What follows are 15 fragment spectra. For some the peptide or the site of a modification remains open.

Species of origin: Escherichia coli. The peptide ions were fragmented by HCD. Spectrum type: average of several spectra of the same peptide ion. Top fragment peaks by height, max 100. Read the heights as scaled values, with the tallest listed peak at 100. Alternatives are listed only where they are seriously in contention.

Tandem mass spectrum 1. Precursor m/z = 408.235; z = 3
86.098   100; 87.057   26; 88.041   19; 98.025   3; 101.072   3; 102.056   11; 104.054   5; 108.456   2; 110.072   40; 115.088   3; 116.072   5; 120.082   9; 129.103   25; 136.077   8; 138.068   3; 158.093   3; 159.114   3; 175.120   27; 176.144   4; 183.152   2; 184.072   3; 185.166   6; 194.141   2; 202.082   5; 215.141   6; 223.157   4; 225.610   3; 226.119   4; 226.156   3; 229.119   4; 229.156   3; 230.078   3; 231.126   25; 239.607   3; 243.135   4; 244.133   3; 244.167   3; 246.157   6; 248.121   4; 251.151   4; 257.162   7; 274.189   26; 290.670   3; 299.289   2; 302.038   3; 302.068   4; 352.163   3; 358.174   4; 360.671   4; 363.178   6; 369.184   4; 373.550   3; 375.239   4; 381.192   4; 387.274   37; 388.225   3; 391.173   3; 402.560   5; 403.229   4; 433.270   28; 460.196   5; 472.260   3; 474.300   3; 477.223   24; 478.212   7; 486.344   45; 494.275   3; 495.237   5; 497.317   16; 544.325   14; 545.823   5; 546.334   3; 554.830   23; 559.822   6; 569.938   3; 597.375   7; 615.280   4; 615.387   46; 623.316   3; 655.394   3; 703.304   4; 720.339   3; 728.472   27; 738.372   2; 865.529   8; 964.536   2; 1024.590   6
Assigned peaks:
175.120 y1 +R
274.189 y2 +V
387.274 y3 +I
194.141 y3^2+
486.344 y4 +V
615.387 y5 +E
728.472 y6 +I
865.529 y7 +H
433.270 y7^2+
497.317 y8^2+ +K
554.830 y9^2+ +D
230.078 b2 +ND
358.174 b3 +K
495.237 b4 +H
248.121 b4^2+
369.184 b6^2+ +IE
158.093 y1-17
257.162 y2-17
597.375 y5-18
545.823 y9-18^2+
477.223 b4-18
478.212 b4-17
239.607 b4-17^2+
720.339 b6-17
360.671 b6-17^2+
87.057 a1
202.082 a2
402.560 precursor-17^3+
215.141 int IE-28
223.157 int HI-28
229.119 int EV
243.135 int IE
244.133 int DK
251.151 int HI
381.192 int DKH
494.275 int DKHI
86.098 imm. L/I
88.041 imm. D
102.056 imm. E
110.072 imm. H
546.334 y9-18^2+ isotope
Hits:
  NDKHIEVIVR (high, 99%)
Organism: Escherichia coli

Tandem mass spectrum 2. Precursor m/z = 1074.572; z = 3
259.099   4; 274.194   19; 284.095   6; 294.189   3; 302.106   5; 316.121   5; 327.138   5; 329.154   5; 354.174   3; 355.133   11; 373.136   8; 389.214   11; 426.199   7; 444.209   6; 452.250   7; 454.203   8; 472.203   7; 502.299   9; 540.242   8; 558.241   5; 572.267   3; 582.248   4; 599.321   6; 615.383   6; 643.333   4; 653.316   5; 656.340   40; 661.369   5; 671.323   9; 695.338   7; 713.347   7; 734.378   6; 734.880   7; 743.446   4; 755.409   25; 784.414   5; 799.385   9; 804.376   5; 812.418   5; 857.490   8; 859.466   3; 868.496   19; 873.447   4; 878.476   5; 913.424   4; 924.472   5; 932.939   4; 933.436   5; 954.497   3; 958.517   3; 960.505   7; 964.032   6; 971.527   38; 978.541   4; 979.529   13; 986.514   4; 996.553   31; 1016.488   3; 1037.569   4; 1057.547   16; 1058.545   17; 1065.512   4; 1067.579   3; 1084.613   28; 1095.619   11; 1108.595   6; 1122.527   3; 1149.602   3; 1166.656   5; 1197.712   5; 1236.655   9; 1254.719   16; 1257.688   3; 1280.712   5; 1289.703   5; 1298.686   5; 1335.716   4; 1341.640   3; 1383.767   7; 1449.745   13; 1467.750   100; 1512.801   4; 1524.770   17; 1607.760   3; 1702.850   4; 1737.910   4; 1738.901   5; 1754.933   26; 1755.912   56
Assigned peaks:
274.194 y2 +VR
389.214 y3 +D
502.299 y4 +L
615.383 y5 +I
743.446 y6 +Q
857.490 y7 +N
971.527 y8 +N
1084.613 y9 +I
1197.712 y10 +L
1254.719 y11 +G
1383.767 y12 +E
1512.801 y13 +E
1754.933 y15 +EI
656.340 b12^2+
954.497 y8-17
1067.579 y9-17
1737.910 y15-17
1095.619 y19-18^2+
1449.745 b13-18
373.136 int EEN
1738.901 y15-17 isotope
Hits:
  PEENDKTTVIALREIEEGLINNQILDVR (high, 99%)
Organism: Escherichia coli

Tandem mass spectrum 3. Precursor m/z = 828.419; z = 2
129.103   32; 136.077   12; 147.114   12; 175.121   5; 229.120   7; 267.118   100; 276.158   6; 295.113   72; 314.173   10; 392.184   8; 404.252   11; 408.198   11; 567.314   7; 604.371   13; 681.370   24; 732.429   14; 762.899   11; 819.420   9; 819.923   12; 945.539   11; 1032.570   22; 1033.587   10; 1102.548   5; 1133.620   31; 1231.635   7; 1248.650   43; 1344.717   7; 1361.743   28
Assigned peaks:
147.114 y1 +K
276.158 y2 +E
404.252 y3 +K
604.371 y5 +SL
732.429 y6 +Q
945.539 y8 +NV
1032.570 y9 +S
1133.620 y10 +T
567.314 y10^2+
1248.650 y11 +D
1361.743 y12 +L
681.370 y12^2+
762.899 y13^2+ +Y
295.113 b2 +MY
408.198 b3 +L
129.103 y1-18
1231.635 y11-17
1344.717 y12-17
267.118 a2
819.420 precursor-18^2+
229.120 int LD
392.184 int YLD
136.077 imm. Y
819.923 precursor-18^2+ isotope
1033.587 y9 isotope
Hits:
  MYLDTSNVQSLKEK (high, 99%)

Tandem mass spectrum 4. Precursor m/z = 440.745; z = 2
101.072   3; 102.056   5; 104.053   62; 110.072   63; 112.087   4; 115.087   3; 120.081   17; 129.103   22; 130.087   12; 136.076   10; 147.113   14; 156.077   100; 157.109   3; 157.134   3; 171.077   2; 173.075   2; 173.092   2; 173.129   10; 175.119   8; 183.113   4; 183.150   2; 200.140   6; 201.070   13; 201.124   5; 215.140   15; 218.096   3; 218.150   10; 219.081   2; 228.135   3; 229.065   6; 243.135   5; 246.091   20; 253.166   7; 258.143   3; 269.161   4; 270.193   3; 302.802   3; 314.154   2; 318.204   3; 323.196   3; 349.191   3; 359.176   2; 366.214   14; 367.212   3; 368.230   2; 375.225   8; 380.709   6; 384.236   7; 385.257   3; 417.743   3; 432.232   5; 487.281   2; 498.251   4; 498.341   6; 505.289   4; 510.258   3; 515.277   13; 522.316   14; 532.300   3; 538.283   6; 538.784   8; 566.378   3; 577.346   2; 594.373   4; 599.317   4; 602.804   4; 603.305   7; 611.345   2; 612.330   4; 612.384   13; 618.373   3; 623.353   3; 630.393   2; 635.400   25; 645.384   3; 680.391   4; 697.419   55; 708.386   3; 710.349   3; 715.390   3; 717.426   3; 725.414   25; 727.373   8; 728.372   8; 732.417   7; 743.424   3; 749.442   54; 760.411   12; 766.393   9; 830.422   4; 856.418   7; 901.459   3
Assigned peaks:
156.077 y1 +H
269.161 y2 +L
366.214 y3 +P
522.316 y4 +R
635.400 y5 +I
318.204 y5^2+
749.442 y6 +N
375.225 y6^2+
246.091 b2 +MN
359.176 b3 +I
515.277 b4 +R
258.143 b4^2+
612.330 b5 +P
725.414 b6 +L
505.289 y4-17
618.373 y5-17
732.417 y6-17
229.065 b2-17
498.251 b4-17
708.386 b6-17
218.096 a2
487.281 a4
697.419 a6
432.232 precursor-17^2+
200.140 int NI-28
228.135 int NI
270.193 int IR
384.236 int NIR
104.053 imm. M
110.072 imm. H
112.087 imm. R-17
367.212 y3 isotope
Hits:
  MNIRPLH (high, 99%)
Organism: Escherichia coli

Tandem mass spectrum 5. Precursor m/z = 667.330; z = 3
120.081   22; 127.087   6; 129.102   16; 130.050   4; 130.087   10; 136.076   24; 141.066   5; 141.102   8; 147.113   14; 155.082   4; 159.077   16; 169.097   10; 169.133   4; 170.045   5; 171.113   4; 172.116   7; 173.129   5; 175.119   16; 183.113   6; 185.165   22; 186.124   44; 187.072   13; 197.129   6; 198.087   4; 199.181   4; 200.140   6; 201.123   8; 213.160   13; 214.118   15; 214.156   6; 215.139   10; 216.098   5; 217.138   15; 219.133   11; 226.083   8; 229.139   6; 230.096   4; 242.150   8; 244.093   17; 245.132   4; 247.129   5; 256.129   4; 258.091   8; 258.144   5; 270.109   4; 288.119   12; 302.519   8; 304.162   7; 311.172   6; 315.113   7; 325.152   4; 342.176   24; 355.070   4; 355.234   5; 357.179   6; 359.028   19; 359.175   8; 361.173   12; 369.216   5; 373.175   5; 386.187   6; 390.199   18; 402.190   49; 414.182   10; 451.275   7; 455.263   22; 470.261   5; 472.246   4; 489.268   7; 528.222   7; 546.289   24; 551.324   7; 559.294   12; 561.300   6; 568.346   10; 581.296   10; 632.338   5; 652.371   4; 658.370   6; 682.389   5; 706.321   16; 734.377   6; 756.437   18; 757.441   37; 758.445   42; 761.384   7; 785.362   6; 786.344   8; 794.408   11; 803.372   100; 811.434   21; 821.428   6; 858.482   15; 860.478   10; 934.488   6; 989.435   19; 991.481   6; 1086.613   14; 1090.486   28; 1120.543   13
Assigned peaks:
147.113 y1 +K
390.199 y3 +NE
489.268 y4 +V
546.289 y5 +G
706.321 y6 +C[+57.0215]
803.372 y7 +P
402.190 y7^2+
989.435 y9 +GE
1090.486 y10 +T
214.118 b2 +NV
342.176 b3 +Q
455.263 b4 +L
568.346 b5 +L
682.389 b6 +N
811.434 b7 +E
129.102 y1-18
130.087 y1-17
258.144 y2-18
373.175 y3-17
472.246 y4-17
785.362 y7-18
786.344 y7-17
325.152 b3-17
551.324 b5-17
794.408 b7-17
186.124 a2
141.066 int TG-18
159.077 int TG
173.129 int VT-28
183.113 int VT-18
187.072 int GE
201.123 int VT
214.156 int QL-28
216.098 int NE-28
226.083 int NE-18
230.096 int PC[+57.0215]-28
242.150 int QL
244.093 int NE
258.091 int PC[+57.0215]
270.109 int TGE-18
288.119 int TGE
315.113 int PC[+57.0215]G
355.234 int QLL
357.179 int LNE
414.182 int PC[+57.0215]GV
470.261 int LLNE
528.222 int PC[+57.0215]GVN
Hits:
  NVQLLNEVTGEPC[+57.0215]GVNEK (high, 99%)
Organism: Escherichia coli

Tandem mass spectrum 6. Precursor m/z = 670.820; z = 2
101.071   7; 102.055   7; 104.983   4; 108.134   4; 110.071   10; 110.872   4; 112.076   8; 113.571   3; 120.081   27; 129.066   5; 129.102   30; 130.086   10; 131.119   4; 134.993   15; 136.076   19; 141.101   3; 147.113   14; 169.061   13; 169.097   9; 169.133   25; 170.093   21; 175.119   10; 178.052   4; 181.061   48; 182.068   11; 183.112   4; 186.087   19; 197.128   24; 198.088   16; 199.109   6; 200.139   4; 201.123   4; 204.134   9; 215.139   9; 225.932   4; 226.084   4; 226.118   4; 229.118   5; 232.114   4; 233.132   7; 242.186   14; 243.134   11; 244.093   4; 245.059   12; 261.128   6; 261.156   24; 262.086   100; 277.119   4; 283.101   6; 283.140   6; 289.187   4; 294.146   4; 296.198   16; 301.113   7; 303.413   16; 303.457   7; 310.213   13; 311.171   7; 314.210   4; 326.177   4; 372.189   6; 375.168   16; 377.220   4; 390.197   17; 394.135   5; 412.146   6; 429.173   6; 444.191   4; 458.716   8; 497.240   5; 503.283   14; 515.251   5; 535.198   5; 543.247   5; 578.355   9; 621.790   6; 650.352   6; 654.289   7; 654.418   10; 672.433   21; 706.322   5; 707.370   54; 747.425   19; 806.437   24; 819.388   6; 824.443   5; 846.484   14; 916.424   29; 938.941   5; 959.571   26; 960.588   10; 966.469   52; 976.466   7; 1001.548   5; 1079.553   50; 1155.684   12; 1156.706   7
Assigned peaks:
147.113 y1 +K
204.134 y2 +G
261.156 y3 +G
390.197 y4 +E
503.283 y5 +L
650.352 y6 +F
707.370 y7 +G
806.437 y8 +V
966.469 y9 +C[+57.0215]
1079.553 y10 +I
262.086 b2 +NM[+15.9949]
375.168 b3 +I
535.198 b4 +C[+57.0215]
129.102 y1-18
130.086 y1-17
372.189 y4-18
198.088 b2-64
245.059 b2-17
311.171 b3-64
226.084 int EGG-18
244.093 int EGG
102.055 imm. E
120.081 imm. F
Hits:
  NM[+15.9949]IC[+57.0215]VGFLEGGK (high, 99%)

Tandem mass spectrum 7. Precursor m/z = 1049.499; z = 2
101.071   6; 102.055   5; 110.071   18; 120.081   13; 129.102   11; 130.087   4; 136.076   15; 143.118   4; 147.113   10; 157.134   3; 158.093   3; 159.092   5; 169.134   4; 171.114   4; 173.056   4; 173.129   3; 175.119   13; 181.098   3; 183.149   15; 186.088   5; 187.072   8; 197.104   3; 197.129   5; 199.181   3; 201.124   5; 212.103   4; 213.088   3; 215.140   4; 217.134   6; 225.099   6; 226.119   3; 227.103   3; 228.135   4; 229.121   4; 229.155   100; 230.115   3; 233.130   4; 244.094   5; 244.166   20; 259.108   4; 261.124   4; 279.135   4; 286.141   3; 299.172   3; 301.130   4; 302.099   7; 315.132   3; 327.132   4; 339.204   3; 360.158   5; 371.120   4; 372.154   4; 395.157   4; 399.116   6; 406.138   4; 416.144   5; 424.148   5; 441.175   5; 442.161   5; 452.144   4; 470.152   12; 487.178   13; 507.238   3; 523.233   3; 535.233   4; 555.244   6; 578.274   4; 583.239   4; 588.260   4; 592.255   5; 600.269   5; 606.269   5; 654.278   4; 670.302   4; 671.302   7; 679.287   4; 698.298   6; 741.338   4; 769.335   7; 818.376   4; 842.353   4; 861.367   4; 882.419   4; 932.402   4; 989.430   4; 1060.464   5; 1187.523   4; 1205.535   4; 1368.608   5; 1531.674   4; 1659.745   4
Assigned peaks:
229.155 y2 +PL
173.056 b2 +N[+0.9840]G
302.099 b3 +E
416.144 b4 +N
487.178 b5 +A
600.269 b6 +L
671.302 b7 +A
818.376 b8 +F
1205.535 b11 +YSH
1368.608 b12 +Y
1531.674 b13 +Y
1659.745 b14 +Q
399.116 b4-17
470.152 b5-17
583.239 b6-17
654.278 b7-17
1187.523 b11-18
158.093 int NA-28
186.088 int NA
187.072 int GE
197.104 int SH-28
225.099 int SH
226.119 int QP
244.094 int EN
299.172 int NAL
301.130 int HY
315.132 int ENA
327.132 int YY
339.204 int QPL
372.154 int GENA
535.233 int FYSH
592.255 int HYYQ
101.071 imm. Q
102.055 imm. E
110.071 imm. H
120.081 imm. F
136.076 imm. Y
Hits:
  N[+0.9840]GENALAFYSHYYQPLPL (fairly high, 95%)
Organism: Escherichia coli

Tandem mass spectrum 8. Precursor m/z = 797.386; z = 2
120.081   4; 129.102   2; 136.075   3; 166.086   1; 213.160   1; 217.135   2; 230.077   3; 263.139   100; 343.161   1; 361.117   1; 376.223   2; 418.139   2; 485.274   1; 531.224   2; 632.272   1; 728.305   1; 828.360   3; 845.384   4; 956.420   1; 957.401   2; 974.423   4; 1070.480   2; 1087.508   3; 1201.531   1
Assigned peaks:
166.086 y1 +F
263.139 y2 +P
376.223 y3 +I
230.077 b2 +ND
361.117 b3 +M
418.139 b4 +G
531.224 b5 +L
632.272 b6 +T
845.384 b8 +NV
974.423 b9 +E
1087.508 b10 +I
728.305 b7-18
828.360 b8-17
956.420 b9-18
957.401 b9-17
1070.480 b10-17
1201.531 b11-17
343.161 int NVE
120.081 imm. F
Hits:
  NDMGLTNVEIMIPF (high, 99%)
Organism: Escherichia coli

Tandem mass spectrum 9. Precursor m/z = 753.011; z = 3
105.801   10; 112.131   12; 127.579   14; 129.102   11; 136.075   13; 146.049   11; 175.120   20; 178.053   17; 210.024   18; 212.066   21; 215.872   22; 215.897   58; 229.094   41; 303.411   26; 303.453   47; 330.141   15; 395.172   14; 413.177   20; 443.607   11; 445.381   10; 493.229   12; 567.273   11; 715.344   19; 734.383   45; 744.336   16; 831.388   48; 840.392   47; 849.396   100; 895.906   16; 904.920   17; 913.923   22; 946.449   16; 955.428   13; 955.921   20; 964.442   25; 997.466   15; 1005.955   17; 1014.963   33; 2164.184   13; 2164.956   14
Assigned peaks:
175.120 y1 +R
715.344 y13^2+
849.396 y16^2+ +PGN
913.923 y17^2+ +E
964.442 y18^2+ +T
1014.963 y19^2+ +T
229.094 b2 +NN
330.141 b3 +T
840.392 y16-18^2+
904.920 y17-18^2+
955.428 y18-18^2+
955.921 y18-17^2+
1005.955 y19-18^2+
212.066 b2-17
413.177 b4-18
Hits:
  NNTTEPGNSTQTHGDSGLRDR (fairly high, 90%)

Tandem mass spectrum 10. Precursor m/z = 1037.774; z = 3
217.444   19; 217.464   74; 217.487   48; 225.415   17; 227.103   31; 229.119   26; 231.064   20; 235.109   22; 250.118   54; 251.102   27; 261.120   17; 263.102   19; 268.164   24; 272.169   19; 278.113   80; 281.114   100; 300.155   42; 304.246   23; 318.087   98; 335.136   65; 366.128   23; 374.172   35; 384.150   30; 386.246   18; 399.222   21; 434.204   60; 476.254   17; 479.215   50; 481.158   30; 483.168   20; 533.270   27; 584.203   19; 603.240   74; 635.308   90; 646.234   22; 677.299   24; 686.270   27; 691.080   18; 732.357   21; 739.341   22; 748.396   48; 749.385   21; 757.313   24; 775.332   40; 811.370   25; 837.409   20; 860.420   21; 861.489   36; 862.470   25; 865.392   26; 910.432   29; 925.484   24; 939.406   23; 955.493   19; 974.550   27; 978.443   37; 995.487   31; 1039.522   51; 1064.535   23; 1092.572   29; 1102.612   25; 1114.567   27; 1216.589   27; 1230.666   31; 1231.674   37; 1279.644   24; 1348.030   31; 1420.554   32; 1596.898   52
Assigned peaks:
281.114 y2 +DF
483.168 y4 +SD
646.234 y5 +Y
1420.554 y13
278.113 b2 +NY
335.136 b3 +G
434.204 b4 +V
533.270 b5 +V
811.370 b7 +YD
995.487 b9 +AL
263.102 y2-18
250.118 a2
300.155 int DAL
318.087 int SDD
366.128 int YSD
374.172 int PEF
481.158 int YSDD
603.240 int PEFGGD
Hits:
  NYGVVYDALGYTDM[+15.9949]LPEFGGDTAYSDDF (fairly high, 90%)
Organism: Escherichia coli

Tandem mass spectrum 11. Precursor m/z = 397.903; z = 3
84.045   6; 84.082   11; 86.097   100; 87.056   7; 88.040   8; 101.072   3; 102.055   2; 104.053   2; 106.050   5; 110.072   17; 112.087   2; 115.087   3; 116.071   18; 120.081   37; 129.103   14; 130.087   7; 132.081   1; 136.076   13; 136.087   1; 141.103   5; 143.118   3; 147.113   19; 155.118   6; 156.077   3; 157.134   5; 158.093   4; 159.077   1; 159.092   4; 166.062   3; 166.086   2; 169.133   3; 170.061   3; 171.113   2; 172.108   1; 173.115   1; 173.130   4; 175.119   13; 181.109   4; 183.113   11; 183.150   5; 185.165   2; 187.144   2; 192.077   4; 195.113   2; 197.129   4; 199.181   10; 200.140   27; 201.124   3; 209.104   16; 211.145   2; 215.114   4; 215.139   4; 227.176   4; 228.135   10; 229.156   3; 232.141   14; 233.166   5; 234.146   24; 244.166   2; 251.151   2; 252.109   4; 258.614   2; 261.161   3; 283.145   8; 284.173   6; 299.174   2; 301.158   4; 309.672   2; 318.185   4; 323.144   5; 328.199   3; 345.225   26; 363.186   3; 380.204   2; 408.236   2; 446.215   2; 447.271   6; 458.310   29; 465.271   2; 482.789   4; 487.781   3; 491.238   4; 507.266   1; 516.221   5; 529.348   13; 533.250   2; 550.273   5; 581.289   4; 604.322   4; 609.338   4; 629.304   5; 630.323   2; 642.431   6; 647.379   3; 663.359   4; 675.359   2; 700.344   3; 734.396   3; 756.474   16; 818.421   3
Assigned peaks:
175.119 y1 +R
232.141 y2 +G
345.225 y3 +L
173.115 y3^2+
458.310 y4 +L
529.348 y5 +A
642.431 y6 +L
756.474 y7 +N
447.271 y8^2+ +H
482.789 y9^2+ +A
228.135 b2 +NI
299.174 b3 +A
550.273 b5 +HN
663.359 b6 +L
734.396 b7 +A
158.093 y1-17
215.114 y2-17
328.199 y3-17
533.250 b5-17
87.056 a1
200.140 a2
143.118 int LG-28
171.113 int LG
181.109 int AH-28
199.181 int LL-28
209.104 int AH
227.176 int LL
252.109 int HN
323.144 int AHN
86.097 imm. L/I
110.072 imm. H
112.087 imm. R-17
Hits:
  NIAHNLALLGR (high, 99%)
Organism: Escherichia coli

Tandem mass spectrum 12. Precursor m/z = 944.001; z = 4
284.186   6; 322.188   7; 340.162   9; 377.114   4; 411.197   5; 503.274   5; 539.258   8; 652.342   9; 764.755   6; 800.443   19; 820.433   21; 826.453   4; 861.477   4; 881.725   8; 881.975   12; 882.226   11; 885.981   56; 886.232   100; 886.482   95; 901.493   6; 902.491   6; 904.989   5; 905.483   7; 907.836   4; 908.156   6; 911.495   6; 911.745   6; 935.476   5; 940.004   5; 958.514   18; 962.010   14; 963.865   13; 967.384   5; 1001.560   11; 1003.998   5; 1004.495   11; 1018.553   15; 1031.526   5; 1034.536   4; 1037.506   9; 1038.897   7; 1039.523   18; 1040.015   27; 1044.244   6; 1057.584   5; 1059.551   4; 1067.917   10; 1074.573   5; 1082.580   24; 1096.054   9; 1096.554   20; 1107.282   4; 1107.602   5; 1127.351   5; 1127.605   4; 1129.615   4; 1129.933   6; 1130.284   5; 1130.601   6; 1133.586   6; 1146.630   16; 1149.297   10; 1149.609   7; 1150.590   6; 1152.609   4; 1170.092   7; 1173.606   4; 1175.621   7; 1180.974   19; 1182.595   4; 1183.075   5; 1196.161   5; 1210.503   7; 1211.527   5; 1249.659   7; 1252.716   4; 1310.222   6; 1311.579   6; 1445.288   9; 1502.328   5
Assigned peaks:
820.433 y7
861.477 y15^2+
904.989 y16^2+ +S
962.010 y17^2+ +N
1018.553 y18^2+ +L
1082.580 y19^2+ +Q
1146.630 y20^2+ +K
764.755 y20^3+
1196.161 y21^2+ +V
1252.716 y22^2+ +L
1310.222 y23^2+ +D
1445.288 y26^2+ +GNV
963.865 y26^3+
1001.560 y27^3+ +I
1044.244 y28^3+ +Q
1067.917 y29^3+ +A
1129.615 y31^3+ +GQ
1180.974 y33^3+ +PG
885.981 y33^4+
1133.586 b32^3+
1031.526 y9-17
340.162 int PGGQ
411.197 int PGGQA
539.258 int PGGQAQ
886.232 y33^4+ isotope
886.482 y33^4+ 2nd isotope
905.483 y16^2+ isotope
1129.933 y31^3+ isotope
1130.284 y31^3+ 2nd isotope
1130.601 y31^3+ 3rd isotope
Hits:
  MTPGGQAQIGNVDLVKQLNSAAVYRLIDQYGPISR (high, 99%)
Organism: Escherichia coli

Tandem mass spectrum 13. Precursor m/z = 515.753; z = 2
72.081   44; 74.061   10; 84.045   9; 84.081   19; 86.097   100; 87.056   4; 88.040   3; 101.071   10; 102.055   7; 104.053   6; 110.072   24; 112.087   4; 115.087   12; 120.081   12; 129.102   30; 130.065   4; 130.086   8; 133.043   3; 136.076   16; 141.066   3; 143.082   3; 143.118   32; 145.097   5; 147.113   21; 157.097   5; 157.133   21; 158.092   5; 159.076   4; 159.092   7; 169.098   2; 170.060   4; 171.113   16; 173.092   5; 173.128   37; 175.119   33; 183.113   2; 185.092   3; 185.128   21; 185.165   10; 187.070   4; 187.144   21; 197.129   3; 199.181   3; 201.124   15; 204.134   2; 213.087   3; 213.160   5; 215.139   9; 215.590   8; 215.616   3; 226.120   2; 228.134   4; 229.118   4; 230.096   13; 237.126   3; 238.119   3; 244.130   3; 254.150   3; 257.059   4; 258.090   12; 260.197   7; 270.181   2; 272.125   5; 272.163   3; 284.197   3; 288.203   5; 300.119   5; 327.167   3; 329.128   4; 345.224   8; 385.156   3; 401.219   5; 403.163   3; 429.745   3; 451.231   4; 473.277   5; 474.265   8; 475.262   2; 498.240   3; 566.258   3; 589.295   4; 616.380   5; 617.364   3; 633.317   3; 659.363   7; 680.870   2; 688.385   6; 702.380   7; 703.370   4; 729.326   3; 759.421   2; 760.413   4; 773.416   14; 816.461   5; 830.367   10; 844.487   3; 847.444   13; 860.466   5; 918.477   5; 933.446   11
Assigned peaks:
175.119 y1 +R
345.224 y3 +AV
474.265 y4 +E
589.295 y5 +D
702.380 y6 +L
773.416 y7 +A
933.446 y8 +C[+57.0215]
258.090 b2 +PC[+57.0215]
329.128 b3 +A
158.092 y1-17
230.096 a2
72.081 imm. V
84.045 imm. E-18
86.097 imm. L/I
88.040 imm. D
102.055 imm. E
112.087 imm. R-17
133.043 imm. C(cam)
475.262 y4 isotope
Hits:
  PC[+57.0215]ALDEAVR (high, 99%)
Organism: Escherichia coli

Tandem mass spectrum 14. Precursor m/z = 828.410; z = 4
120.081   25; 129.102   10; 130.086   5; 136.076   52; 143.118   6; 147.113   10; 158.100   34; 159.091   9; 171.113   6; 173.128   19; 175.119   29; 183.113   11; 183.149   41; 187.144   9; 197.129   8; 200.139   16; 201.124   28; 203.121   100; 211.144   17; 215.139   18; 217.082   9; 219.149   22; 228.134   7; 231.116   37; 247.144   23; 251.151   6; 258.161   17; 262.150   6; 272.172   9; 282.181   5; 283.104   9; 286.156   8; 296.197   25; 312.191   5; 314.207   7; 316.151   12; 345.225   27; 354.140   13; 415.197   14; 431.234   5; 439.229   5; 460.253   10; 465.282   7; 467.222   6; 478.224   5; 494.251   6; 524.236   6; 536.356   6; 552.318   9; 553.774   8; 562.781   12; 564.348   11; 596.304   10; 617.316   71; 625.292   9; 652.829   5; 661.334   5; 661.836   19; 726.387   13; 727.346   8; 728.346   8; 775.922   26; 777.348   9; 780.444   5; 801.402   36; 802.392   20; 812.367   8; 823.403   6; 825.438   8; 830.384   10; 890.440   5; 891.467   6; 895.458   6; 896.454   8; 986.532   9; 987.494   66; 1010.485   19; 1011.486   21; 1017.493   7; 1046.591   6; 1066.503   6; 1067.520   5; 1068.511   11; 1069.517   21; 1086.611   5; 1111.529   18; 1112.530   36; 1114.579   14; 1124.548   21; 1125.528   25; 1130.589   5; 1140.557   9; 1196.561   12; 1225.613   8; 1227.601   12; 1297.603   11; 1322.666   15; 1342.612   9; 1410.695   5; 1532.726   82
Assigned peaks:
175.119 y1 +R
345.225 y3 +GL
460.253 y4 +D
890.440 y8
987.494 y9 +P
494.251 y9^2+
1124.548 y10 +H
562.781 y10^2+
726.387 y13^2+ +TLI
775.922 y14^2+ +V
553.774 y10-18^2+
Hits:
  PEGVEM[+15.9949]VM[+15.9949]PGDN[+0.9840]IKMVVTLIHPIAMDDGLR (very low, 35%)
  PEGVEMVM[+15.9949]PGDN[+0.9840]IKM[+15.9949]VVTLIHPIAMDDGLR (very low, 30%)
  PEGVEM[+15.9949]VMPGDN[+0.9840]IKM[+15.9949]VVTLIHPIAMDDGLR (very low, 20%)
Localization is not certain.

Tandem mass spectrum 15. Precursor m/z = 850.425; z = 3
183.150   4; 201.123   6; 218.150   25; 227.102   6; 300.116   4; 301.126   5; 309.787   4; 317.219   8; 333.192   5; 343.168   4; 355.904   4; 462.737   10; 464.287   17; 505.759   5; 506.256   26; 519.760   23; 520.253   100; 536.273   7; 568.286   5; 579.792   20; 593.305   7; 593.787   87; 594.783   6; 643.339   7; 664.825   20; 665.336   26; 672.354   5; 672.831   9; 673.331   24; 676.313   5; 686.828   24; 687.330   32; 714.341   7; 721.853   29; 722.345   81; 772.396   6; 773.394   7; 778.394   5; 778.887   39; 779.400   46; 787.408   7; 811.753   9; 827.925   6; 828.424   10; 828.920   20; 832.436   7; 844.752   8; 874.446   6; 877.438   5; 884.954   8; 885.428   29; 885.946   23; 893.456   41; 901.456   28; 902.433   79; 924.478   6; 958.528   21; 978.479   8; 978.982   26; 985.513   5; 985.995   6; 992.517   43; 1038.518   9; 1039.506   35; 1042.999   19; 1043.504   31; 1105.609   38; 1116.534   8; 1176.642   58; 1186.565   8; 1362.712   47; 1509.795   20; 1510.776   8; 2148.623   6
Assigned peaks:
218.150 y2 +AK
317.219 y3 +V
464.287 y4 +F
779.400 y6 +WE
1510.776 y12
343.168 b3 +N[+0.9840]AR
773.394 b7
902.433 b8 +E
1039.506 b9 +H
520.253 b9^2+
1186.565 b10 +F
593.787 b10^2+
686.828 b11^2+ +W
722.345 b12^2+ +A
778.887 b13^2+ +L
828.424 b14^2+ +V
885.946 b15^2+ +N[+0.9840]
978.982 b16^2+ +W
1043.504 b17^2+ +E
201.123 y2-17
874.446 a8
844.752 precursor-17^3+
687.330 b11^2+ isotope
Hits:
  N[+0.9840]ARPGYLEHFWALVN[+0.9840]WEFVAK (high, 99%)
Organism: Escherichia coli